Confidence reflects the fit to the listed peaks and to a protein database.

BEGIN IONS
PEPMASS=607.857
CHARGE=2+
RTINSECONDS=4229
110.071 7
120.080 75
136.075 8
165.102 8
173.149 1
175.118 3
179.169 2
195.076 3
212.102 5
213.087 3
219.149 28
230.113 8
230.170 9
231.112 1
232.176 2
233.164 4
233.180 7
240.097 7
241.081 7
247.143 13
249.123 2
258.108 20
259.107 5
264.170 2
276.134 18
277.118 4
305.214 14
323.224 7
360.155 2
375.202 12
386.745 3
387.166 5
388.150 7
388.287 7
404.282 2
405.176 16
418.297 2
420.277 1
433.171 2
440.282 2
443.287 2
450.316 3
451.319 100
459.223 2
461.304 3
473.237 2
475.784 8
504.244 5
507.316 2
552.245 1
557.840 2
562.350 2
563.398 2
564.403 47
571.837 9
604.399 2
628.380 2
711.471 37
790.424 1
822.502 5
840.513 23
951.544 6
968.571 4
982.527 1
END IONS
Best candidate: VFQEFIK[TMTpro], near certain, 98%
PTMs: a TMTpro tag on K7; Elemental formula: C53[13C]7H92N10[15N]2O14; Share of listed intensity explained: 77%; Protein match: Annexin A6 (ANXA6, P08133); Order not shown by the fragments: V1-F2
Interpreted peaks:
immonium F 120.080
a2 219.149
int QE-28 230.113
int QE-18 240.097
b2 247.143
int EF-28 249.123
int QE 258.108
int EF-18 259.107
int FQ 276.134
int EF 277.118
whole tag 305.214
b3 375.202
int FQE-18 387.166
int FQE 405.176
y1 451.319
y5-18^2 475.784
b4 504.244
int FQEF 552.245
y2 564.403
y3 711.471
y4-18 822.502
y4 840.513
y5-17 951.544
y5 968.571

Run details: The analysed material came from Homo sapiens. The peptides come from proteins digested with trypsin. Tandem mass spectra were obtained on Orbitrap Exploris 480 by means of HCD fragmentation.